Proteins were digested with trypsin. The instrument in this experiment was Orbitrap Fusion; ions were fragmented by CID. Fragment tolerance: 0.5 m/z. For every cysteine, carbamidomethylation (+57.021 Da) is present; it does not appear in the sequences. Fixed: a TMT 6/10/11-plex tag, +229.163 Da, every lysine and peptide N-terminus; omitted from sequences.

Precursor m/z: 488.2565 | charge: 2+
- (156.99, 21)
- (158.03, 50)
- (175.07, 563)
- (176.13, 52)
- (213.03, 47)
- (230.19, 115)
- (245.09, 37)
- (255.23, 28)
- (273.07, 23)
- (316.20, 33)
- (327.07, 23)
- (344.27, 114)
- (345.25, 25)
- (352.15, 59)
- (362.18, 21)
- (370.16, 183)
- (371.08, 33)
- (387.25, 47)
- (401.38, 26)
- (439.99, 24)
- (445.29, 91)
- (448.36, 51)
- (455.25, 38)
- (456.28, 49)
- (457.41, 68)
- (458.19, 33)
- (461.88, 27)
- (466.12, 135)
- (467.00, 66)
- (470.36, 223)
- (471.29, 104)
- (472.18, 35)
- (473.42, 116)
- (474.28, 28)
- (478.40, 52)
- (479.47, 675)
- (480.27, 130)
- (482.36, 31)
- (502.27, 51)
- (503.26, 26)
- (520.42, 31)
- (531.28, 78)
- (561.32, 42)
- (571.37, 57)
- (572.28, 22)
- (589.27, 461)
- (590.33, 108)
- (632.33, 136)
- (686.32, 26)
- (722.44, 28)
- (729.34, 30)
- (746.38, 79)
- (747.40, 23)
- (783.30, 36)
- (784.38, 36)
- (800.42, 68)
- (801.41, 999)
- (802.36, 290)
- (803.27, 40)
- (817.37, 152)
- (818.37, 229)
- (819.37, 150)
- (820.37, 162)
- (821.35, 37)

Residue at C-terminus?
Arginine (R).

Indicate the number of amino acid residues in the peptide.
Its length is 7 residues.

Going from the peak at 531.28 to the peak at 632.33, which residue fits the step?
The spacing of 101.05 matches threonine (T), whose residue mass is 101.05.

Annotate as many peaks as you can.
175.07: y1; 387.25: y3; 531.28: y5; 632.33: y6; 344.27: b1; 445.29: b2; 502.27: b3; 589.27: b4; 686.32: b5; 801.41: b6; 370.16: y3-NH3; 456.28: y4-H2O; 571.37: b4-H2O; 783.30: b6-H2O; 784.38: b6-NH3; 316.20: a1; 561.32: a4; 479.47: prec-H2O^2; 371.08: y3-NH3+i; 590.33: b4+i; 802.36: b6+i

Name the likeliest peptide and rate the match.
- NTGSPDR - high, 99%

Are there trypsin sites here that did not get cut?
None were missed.

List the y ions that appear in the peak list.
y1, y3, y5 and y6.

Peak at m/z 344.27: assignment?
The peak at m/z 344.27 is the ion b1, which here means the first residue (N), charge 1+.

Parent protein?
Tyrosine-protein kinase BAZ1B (BAZ1B, Q9UIG0), residues 309 to 315.